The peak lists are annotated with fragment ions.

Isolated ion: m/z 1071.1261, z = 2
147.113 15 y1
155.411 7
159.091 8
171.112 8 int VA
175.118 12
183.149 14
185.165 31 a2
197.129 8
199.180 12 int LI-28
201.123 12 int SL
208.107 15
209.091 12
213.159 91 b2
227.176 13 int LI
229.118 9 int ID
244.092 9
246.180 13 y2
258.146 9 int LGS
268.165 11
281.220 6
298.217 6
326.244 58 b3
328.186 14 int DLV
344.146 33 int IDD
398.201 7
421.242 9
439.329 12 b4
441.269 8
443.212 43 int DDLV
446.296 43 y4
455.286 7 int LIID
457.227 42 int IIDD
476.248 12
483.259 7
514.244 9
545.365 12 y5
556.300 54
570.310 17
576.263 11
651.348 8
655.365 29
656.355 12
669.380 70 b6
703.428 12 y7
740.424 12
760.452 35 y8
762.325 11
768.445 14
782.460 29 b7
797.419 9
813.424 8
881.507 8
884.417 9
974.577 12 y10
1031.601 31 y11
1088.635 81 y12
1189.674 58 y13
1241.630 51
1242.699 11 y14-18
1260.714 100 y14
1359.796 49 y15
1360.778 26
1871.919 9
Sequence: VLIIDDLVATGGTLGSAVSLVK
Confidence in the match: 99%
Alternative assignments: none close
Precursor error: +1.0 ppm | Cleavages seen: 16 of 21 | Taxon: Phaeodactylum tricornutum | Order not shown by the fragments: V1-L2, T13-L14, S16-A17, S19-L20

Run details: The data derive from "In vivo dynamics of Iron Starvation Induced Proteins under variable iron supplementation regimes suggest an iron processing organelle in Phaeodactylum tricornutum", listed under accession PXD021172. The sample was prepared from Phaeodactylum tricornutum. Experimental condition: material: cells. Proteins were subjected to digestion with trypsin. What were the spectra measured on? Q Exactive Plus.